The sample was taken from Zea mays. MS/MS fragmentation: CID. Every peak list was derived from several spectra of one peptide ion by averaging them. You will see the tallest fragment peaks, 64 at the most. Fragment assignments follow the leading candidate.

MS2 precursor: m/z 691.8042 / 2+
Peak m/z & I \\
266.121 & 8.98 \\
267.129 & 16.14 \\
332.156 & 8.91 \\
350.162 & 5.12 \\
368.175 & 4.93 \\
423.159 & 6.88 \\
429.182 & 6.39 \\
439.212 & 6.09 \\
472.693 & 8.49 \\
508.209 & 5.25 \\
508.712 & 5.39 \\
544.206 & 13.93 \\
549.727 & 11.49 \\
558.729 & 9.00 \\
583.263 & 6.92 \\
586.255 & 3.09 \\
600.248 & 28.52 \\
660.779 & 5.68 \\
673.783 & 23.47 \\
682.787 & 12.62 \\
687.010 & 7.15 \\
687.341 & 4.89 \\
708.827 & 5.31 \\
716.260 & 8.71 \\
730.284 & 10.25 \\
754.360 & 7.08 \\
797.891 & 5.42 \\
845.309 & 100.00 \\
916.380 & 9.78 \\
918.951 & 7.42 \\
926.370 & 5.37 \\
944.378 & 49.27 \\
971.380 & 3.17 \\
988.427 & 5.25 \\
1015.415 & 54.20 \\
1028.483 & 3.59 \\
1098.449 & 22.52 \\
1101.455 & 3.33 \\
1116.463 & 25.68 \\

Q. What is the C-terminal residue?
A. The residue is phenylalanine (F).

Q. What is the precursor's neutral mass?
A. Multiplying (m/z − 1.00728) by 2 gives a neutral mass of 1381.594 Da.

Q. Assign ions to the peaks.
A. 266.121 = b2; 267.129 = y2; 350.162 = y3-H2O; 368.175 = y3; 423.159 = b6++; 429.182 = b3; 439.212 = y4; 472.693 = b7++; 508.209 = b8++; 508.712 = b8++ isotope; 544.206 = b4; 549.727 = b9-H2O++; 558.729 = b9++; 600.248 = b10-H2O++; 682.787 = precursor-H2O++; 730.284 = b5; 845.309 = b6; 916.380 = a7; 926.370 = b7-H2O; 944.378 = b7; 1015.415 = b8; 1098.449 = b9-H2O; 1116.463 = b9

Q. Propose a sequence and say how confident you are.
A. HQYDWDVATTF - very strong